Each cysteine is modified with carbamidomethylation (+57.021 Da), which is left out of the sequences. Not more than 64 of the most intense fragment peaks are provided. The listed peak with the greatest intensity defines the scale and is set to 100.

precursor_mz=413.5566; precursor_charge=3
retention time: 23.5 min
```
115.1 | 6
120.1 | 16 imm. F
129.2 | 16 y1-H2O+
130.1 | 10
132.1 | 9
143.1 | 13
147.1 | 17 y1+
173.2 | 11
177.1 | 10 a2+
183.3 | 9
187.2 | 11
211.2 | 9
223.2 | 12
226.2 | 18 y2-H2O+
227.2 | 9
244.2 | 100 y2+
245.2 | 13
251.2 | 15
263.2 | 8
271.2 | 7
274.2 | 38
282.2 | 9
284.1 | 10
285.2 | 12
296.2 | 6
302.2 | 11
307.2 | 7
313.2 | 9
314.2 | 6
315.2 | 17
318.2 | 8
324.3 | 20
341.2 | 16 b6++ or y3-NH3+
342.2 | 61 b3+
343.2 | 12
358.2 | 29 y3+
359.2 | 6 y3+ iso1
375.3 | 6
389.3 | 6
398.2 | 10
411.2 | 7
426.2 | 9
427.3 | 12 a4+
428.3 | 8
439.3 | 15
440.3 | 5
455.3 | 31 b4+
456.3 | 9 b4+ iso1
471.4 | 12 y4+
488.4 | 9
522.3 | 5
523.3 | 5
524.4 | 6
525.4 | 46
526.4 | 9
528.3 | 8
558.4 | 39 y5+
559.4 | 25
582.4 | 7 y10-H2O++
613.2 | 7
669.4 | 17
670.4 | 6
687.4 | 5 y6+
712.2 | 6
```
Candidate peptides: {"GFHLPESINPK": "secure"}
Modified residues: none; Calculated monoisotopic mass: 1237.6455 Da; Precursor mass error: +2.0 ppm; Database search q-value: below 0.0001; Neutral mass: 1237.648 Da

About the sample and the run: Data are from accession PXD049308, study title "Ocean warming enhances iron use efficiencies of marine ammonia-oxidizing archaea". Organism(s): Nitrosopumilus maritimus SCM1. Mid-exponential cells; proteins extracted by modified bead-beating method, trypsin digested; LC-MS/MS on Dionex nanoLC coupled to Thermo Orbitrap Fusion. Enzyme used for proteolysis: trypsin. Acquisition was done on Orbitrap Fusion. Fragments were measured at unit resolution, so match them within 0.5 m/z.